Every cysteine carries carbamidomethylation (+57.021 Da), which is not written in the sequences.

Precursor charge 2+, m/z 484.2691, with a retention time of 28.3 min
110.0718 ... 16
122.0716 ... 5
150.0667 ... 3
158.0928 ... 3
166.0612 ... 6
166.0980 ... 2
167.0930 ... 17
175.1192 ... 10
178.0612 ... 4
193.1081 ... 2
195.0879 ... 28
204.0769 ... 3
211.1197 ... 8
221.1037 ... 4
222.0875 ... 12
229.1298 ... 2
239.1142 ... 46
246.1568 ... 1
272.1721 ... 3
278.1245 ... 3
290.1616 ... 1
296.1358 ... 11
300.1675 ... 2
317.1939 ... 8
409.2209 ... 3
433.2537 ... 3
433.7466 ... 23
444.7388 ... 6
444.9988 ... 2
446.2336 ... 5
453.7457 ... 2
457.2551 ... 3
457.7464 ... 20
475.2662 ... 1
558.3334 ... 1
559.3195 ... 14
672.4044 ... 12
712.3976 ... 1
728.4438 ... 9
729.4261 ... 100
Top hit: THGLLQ(deam)AAR, 0.99
Modifications: deamidation on Q6; Molecular formula: C41H70N14O13; Mass error: -1.1 ppm; Intensity explained: 78%; Observed mass: 966.524 Da; Order not fixed by the main ion series: none
Peak labels: 110.0718 [imm. H]; 158.0928 [y1-NH3]; 167.0930 [int(HG-CO)]; 175.1192 [y1]; 195.0879 [int(HG)]; 211.1197 [a2]; 221.1037 [b2-H2O]; 229.1298 [y2-NH3]; 239.1142 [b2]; 246.1568 [y2]; 278.1245 [b3-H2O]; 296.1358 [b3]; 300.1675 [y3-NH3]; 317.1939 [y3]; 409.2209 [b4]; 433.7466 [y8^2+]; 446.2336 [y4]; 475.2662 [precursor-H2O^2+]; 559.3195 [y5]; 672.4044 [y6]; 712.3976 [y7-NH3]; 729.4261 [y7]

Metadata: Sample organism: Homo sapiens. The peptides result from digestion with trypsin. Precursor fragmentation: HCD.